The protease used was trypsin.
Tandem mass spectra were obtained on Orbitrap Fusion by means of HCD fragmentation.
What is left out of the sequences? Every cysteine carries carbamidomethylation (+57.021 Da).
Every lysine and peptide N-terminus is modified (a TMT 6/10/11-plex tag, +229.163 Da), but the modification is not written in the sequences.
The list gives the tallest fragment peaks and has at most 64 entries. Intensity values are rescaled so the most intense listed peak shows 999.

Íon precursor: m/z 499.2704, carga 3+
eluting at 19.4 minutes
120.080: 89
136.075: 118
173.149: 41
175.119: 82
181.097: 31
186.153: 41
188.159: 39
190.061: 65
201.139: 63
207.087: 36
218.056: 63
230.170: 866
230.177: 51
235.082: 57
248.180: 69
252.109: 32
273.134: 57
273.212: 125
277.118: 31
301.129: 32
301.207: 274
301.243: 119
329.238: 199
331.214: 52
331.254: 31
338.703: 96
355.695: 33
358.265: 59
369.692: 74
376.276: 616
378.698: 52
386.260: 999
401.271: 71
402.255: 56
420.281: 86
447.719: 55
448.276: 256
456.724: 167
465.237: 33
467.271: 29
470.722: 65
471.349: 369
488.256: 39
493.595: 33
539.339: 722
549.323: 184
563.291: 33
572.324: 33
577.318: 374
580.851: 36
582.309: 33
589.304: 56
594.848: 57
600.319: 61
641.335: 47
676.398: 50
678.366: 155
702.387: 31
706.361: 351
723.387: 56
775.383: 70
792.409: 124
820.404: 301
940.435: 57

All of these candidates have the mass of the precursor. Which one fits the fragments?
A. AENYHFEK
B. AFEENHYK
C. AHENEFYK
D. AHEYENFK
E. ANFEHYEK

AFEENHYK, choice B.

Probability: 0.99
Identified fragments:
* 230.170 = tag ion
* 539.339 = y2
* 376.276 = y1
* 577.318 = b3
* 706.361 = b4
* 820.404 = b5
* 301.207 = b1
* 448.276 = b2
* 549.323 = a3
* 678.366 = a4
* 273.212 = a1
* 792.409 = a5
* 136.075 = imm. Y
* 338.703 = y3(2+)
* 120.080 = imm. F
* 420.281 = a2
* 470.722 = b6-NH3(2+)
* 358.265 = y1-H2O
* 940.435 = b6-NH3
* 273.134 = internal HY-CO
* 676.398 = y3
* 493.595 = prec-NH3(3+)
* 301.129 = internal HY
* 252.109 = internal NH
* 277.118 = internal FE